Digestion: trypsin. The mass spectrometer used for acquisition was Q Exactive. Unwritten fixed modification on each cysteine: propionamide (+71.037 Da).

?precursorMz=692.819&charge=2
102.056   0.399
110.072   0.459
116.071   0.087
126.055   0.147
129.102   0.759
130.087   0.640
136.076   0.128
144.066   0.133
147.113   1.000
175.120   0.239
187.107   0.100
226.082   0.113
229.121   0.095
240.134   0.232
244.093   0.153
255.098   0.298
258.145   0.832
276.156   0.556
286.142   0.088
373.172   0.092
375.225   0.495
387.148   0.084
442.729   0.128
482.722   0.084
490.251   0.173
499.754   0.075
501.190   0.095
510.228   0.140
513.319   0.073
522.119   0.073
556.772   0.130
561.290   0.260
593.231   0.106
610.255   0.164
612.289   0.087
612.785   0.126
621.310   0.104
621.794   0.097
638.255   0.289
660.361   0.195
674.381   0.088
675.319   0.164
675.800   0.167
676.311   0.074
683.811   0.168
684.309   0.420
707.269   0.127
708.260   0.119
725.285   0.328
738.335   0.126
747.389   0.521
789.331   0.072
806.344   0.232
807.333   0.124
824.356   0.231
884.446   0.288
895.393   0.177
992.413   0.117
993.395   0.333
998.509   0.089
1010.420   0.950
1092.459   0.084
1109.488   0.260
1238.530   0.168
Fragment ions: 102.056 [Imm-E], 110.072 [Imm-H], 116.071 [a1], 129.102 [y1-H2O], 130.087 [y1-NH3], 144.066 [b1], 147.113 [y1], 187.107 [int SV], 226.082 [int EN-H2O], 244.093 [int EN], 255.098 [b2-H2O], 258.145 [y2-H2O], 276.156 [y2], 286.142 [int VAD], 373.172 [int SVAD], 375.225 [y3], 387.148 [b3], 442.729 [y8++], 490.251 [y4], 499.754 [y9++], 501.190 [b4], 556.772 [y10++], 561.290 [y5], 610.255 [a5], 612.289 [y11-H2O++], 612.785 [y11-NH3++], 638.255 [b5], 660.361 [y6], 683.811 [p-H2O++], 684.309 [p-NH3++], 707.269 [b6-H2O], 708.260 [b6-NH3], 725.285 [b6], 747.389 [y7], 806.344 [b7-H2O], 807.333 [b7-NH3], 824.356 [b7], 884.446 [y8], 895.393 [b8], 992.413 [b9-H2O], 993.395 [b9-NH3], 1010.420 [b9], 1092.459 [b10-NH3], 1109.488 [b10], 1238.530 [b11]
Rank 1: [Acetyl]-TENNHSVADVEK [99%]
Modifications: acetylation on the N-terminus
Formula: C56H89N17O24
Calculated monoisotopic mass: 1383.6266 Da
Backbone bonds with an ion: 11 of 11
Stretches of unproven order: none